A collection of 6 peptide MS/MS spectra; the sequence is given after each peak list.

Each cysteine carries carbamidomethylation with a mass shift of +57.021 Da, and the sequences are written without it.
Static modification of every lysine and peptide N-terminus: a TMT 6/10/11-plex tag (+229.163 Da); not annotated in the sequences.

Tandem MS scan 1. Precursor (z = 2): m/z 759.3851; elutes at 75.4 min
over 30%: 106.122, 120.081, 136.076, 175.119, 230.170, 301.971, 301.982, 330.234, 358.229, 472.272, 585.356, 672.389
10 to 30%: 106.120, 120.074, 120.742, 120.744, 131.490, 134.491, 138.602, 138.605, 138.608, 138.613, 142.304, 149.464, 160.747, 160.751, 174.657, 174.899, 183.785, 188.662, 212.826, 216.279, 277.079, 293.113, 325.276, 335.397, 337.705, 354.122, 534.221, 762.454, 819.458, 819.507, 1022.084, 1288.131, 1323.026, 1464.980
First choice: QNLSFYEMTR
Confidence in the match: secure
Runners-up: -
Elemental formula: C64[13C]4H105N16[15N]O20S
Bonds covered: 6 of 9
Source protein: ATP-dependent chromatin assembly factor large subunit (Acf, Q9V9T4)
Protein positions: 374-383
Identified fragments: imm(F) (120.081), imm(Y) (136.076), y1 (175.119), cleaved tag (230.170), a1 (330.234), b1 (358.229), b2 (472.272), b3 (585.356), b4 (672.389), b5 (819.458)

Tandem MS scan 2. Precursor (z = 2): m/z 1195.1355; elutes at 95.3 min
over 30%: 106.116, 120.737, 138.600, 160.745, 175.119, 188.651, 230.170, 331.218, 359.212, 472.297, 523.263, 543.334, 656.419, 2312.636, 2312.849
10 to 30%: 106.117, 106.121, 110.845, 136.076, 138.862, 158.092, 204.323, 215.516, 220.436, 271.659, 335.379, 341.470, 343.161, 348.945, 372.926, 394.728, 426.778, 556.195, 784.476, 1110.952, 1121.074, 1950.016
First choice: ELAIQVNEAVDLLNDYNAR
Confidence in the match: probable
Runners-up: -
Elemental formula: C101[13C]4H170N27[15N]O35
Bonds covered: 7 of 18
Identified fragments: imm(Y) (136.076), y1-NH3 (158.092), y1 (175.119), cleaved tag (230.170), a1 (331.218), internal-VNE (343.161), b1 (359.212), b2 (472.297), y4 (523.263), b3 (543.334), b4 (656.419), b5 (784.476)

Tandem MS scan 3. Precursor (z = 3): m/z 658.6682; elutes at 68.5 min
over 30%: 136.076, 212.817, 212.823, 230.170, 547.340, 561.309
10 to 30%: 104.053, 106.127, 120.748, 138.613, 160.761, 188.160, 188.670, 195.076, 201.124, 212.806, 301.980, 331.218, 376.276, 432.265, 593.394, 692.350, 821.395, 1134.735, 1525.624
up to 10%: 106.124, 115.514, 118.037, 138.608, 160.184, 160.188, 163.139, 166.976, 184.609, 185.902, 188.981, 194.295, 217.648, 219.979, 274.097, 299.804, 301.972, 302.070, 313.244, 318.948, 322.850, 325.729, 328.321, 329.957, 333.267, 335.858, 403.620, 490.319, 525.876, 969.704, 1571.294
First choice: TTEMETNYDLGNK
Confidence in the match: secure
Runners-up: -
Elemental formula: C78[13C]8H138N18[15N]2O30S
Bonds covered: 8 of 12
Source protein: RuvB-like helicase 2 (rept, Q9V3K3)
Protein positions: 161-173
Identified fragments: imm(M) (104.053), imm(Y) (136.076), cleaved tag (230.170), b1 (331.218), y1 (376.276), b2 (432.265), y2 (490.319), y3 (547.340), b3 (561.309), b4 (692.350), b5 (821.395)

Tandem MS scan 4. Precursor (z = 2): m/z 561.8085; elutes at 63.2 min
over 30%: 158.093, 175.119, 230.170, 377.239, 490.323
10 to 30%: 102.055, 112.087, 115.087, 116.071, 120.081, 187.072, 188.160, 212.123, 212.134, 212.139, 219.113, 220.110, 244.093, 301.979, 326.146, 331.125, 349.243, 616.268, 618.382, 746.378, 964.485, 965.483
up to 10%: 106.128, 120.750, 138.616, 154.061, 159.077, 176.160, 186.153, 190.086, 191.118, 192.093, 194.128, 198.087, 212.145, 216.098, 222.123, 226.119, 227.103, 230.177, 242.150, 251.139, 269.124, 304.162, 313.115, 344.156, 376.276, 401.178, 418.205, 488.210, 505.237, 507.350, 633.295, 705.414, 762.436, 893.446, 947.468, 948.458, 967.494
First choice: FIQSGGER
Confidence in the match: secure
Runners-up: -
Elemental formula: C46[13C]4H80N13[15N]O15
Bonds covered: 7 of 7
Source protein: Structural maintenance of chromosomes protein 5 (SMC5, Q7YU66)
Protein positions: 937-944
Identified fragments: imm(E) (102.055), imm(R-NH3) (112.087), imm(F) (120.081), y1-NH3 (158.093), y1 (175.119), cleaved tag (230.170), internal-GGE (244.093), y2 (304.162), internal-SGGE (331.125), y3-NH3 (344.156), a1 (349.243), b1 (377.239), y4-NH3 (401.178), y4 (418.205), y5-NH3 (488.210), b2 (490.323), y5 (505.237), y6-NH3 (616.268), b3 (618.382), y6 (633.295), b4 (705.414), y7 (746.378), b5 (762.436)

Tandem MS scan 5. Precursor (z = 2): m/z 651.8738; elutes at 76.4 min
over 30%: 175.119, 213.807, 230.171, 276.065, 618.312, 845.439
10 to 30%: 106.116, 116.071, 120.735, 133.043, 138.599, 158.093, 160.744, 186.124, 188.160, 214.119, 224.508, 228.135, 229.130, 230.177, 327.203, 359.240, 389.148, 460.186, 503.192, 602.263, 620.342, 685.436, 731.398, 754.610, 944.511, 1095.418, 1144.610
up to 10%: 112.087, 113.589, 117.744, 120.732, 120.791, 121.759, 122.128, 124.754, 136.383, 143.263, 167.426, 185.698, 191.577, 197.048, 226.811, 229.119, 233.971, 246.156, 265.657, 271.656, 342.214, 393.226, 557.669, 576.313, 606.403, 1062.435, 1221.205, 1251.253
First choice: ICDINVLAR
Confidence in the match: secure
Runners-up: -
Elemental formula: C53[13C]4H100N15[15N]O16S
Bonds covered: 6 of 8
Identified fragments: imm(R-NH3) (112.087), imm(C(cam)) (133.043), y1-NH3 (158.093), y1 (175.119), y2-NH3 (229.130), cleaved tag (230.171), y2 (246.156), internal-INV (327.203), y3-NH3 (342.214), y3 (359.240), internal-CDI (389.148), internal-CDIN (503.192), b3 (618.312), y6 (685.436), b4 (731.398), b5 (845.439), b6 (944.511)

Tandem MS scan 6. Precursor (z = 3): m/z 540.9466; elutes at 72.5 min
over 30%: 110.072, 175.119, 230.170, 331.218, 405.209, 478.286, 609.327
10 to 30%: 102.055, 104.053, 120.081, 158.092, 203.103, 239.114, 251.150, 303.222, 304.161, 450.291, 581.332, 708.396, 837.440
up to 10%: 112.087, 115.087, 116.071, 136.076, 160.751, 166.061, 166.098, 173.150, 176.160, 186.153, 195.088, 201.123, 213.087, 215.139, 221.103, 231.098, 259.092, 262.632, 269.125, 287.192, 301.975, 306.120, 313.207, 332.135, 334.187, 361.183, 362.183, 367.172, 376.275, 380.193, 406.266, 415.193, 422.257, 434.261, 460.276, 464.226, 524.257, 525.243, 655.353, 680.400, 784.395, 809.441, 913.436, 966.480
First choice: TFMVEEIHTER
Confidence in the match: secure
Runners-up: -
Elemental formula: C68[13C]4H114N17[15N]O22S
Bonds covered: 9 of 10
Identified fragments: imm(E) (102.055), imm(M) (104.053), imm(H) (110.072), imm(R-NH3) (112.087), imm(F) (120.081), y1-NH3 (158.092), y1 (175.119), internal-TE-CO (203.103), internal-TE-H2O (213.087), internal-HT-H2O (221.103), cleaved tag (230.170), internal-TE (231.098), internal-HT (239.114), internal-IH (251.150), internal-EE (259.092), y4-H2O++ (262.632), a1 (303.222), y2 (304.161), b1 (331.218), internal-EIH-H2O (362.183), internal-EIH (380.193), y3 (405.209), a2 (450.291), b2-H2O (460.276), b2 (478.286), y4-H2O (524.257), y4-NH3 (525.243), a3 (581.332), b3 (609.327), y5 (655.353), a4 (680.400), b4 (708.396), y6 (784.395), a5 (809.441), b5 (837.440), y7 (913.436), b6 (966.480)

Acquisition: Sample organism: Drosophila melanogaster. Conditions of this sample: material: whole embryos; time: 3-5 h after egg laying (post-MZT); extract: iPOND streptavidin pull-down of EdU-labelled nascent chromatin; multiplexed conditions: EdU pulse and thymidine chase replicates. Protease for the digest: trypsin. Frag. method: HCD.